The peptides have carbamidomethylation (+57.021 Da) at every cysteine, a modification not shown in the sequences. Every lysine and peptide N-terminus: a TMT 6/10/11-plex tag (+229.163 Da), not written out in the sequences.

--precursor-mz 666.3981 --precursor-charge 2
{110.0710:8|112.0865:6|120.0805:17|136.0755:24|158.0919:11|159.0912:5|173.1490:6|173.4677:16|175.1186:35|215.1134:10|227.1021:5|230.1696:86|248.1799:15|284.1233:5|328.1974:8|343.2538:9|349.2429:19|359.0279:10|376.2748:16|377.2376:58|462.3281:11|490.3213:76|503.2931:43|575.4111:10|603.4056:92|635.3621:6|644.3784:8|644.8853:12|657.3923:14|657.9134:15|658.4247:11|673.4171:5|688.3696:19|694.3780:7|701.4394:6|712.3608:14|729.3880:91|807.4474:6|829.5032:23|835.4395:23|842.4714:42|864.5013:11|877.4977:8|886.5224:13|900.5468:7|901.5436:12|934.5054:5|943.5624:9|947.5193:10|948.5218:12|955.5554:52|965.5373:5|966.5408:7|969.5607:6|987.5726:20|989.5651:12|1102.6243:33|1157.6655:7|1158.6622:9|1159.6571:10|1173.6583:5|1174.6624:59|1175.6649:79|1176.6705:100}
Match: FIIPEGTLGR
How sure: 0.99
PTMs: only the fixed ones | Chemical formula: C59[13C]4H103N14[15N]O16 | Precursor mass error: +0.4 ppm | Matched intensity: 57% | Bonds covered: 7 of 9 | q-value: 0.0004 | Protein's organism: Chaetomium thermophilum
Ion assignments: 175.1186 y1 +R; 503.2931 y5; 729.3880 y7 +PE; 842.4714 y8 +I; 955.5554 y9 +I; 377.2376 b1 +F; 490.3213 b2 +I; 603.4056 b3 +I; 829.5032 b5 +PE; 886.5224 b6 +G; 987.5726 b7 +T; 1157.6655 b9 +LG; 158.0919 y1-NH3; 215.1134 y2-NH3; 328.1974 y3-NH3; 712.3608 y7-NH3; 969.5607 b7-H2O; 349.2429 a1; 462.3281 a2; 575.4111 a3; 657.3923 parent-H2O²⁺; 227.1021 int(PE); 284.1233 int(PEG); 112.0865 immonium R-NH3; 120.0805 immonium F; 230.1696 intact tag; 1158.6622 b9 M+1; 1159.6571 b9 M+2

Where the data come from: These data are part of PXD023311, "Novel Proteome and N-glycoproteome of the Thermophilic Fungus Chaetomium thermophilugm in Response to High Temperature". Sample source (organism): Thermochaetoides thermophila. Sample conditions: strain: CGMCC 3.17990; material: mycelium; medium: CCM medium; time: 3 days growth; temperature: 30, 50 and 55 °C mixed in one TMT set; fraction: 2. Protease used: trypsin. Note that the data were acquired on Q Exactive Plus with HCD fragmentation.